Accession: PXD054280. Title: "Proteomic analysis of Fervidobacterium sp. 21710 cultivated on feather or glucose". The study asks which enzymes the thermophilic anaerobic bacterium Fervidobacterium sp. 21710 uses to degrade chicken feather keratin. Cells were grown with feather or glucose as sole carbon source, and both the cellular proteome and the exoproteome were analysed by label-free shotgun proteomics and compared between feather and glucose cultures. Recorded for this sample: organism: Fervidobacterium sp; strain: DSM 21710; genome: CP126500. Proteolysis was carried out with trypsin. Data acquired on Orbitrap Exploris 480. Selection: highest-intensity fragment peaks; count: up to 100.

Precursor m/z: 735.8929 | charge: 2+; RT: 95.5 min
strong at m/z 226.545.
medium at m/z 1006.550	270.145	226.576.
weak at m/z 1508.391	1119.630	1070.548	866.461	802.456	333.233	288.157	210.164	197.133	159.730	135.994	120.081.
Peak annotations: 866.461 [y_7], 1070.548 [y_9 +GF], 288.157 [b_3 +TSV], 802.456 [y_7-CH4SO], 1006.550 [y_9-CH4SO], 1119.630 [y_10-CH4SO], 270.145 [b_3-H2O], 120.081 [immonium F]
Top hit: TSVIGFFNVIAM[Oxidation]R - 90%
Molecular formula: C67H107N17O18S; Explained intensity: 33%; Cleavages seen: 3 of 12; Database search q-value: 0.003; Measured neutral mass: 1469.771 Da; Stretches of unproven order: T1-V3, G5-F6, F7-R13